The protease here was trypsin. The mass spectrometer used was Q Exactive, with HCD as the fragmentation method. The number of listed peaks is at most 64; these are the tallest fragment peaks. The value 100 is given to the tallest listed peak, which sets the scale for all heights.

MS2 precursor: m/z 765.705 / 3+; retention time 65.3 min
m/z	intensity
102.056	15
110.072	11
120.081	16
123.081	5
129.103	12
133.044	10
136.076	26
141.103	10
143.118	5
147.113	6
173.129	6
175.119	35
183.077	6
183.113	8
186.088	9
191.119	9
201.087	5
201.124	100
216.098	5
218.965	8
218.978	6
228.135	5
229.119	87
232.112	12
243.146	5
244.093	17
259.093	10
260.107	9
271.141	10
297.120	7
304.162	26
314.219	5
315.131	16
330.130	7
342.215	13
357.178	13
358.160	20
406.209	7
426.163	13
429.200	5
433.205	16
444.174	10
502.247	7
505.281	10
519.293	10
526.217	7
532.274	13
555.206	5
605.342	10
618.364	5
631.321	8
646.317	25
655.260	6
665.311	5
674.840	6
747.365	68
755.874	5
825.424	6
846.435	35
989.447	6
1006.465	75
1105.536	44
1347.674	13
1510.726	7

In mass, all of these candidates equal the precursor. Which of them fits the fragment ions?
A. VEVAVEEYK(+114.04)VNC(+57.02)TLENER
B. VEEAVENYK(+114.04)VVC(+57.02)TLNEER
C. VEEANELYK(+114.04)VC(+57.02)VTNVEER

(C)

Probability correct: 0.99
Ions assigned:
ion	m/z
immonium E	102.056
immonium C(cam)	133.044
immonium Y	136.076
y1	175.119
internal EA-H2O	183.077
internal AN	186.088
internal EA	201.087
a2	201.124
internal TN	216.098
b2	229.119
internal VC(+57.02)-CO	232.112
internal NE	244.093
internal EE	259.093
internal VC(+57.02)	260.107
internal EAN-H2O	297.120
y2	304.162
internal K(+114.04)V-CO	314.219
internal EAN	315.131
internal EEA	330.130
internal K(+114.04)V	342.215
internal NEL	357.178
b3	358.160
internal YK(+114.04)	406.209
b4	429.200
y3	433.205
internal EEAN	444.174
internal K(+114.04)VC(+57.02)	502.247
internal YK(+114.04)V	505.281
internal LYK(+114.04)	519.293
b5-NH3	526.217
y4	532.274
internal LYK(+114.04)V	618.364
y5	646.317
b6-NH3	655.260
internal YK(+114.04)VC(+57.02)	665.311
y6	747.365
y11(2+)	755.874
y7	846.435
y8-NH3	989.447
y8	1006.465
y9	1105.536
y10	1347.674
y11	1510.726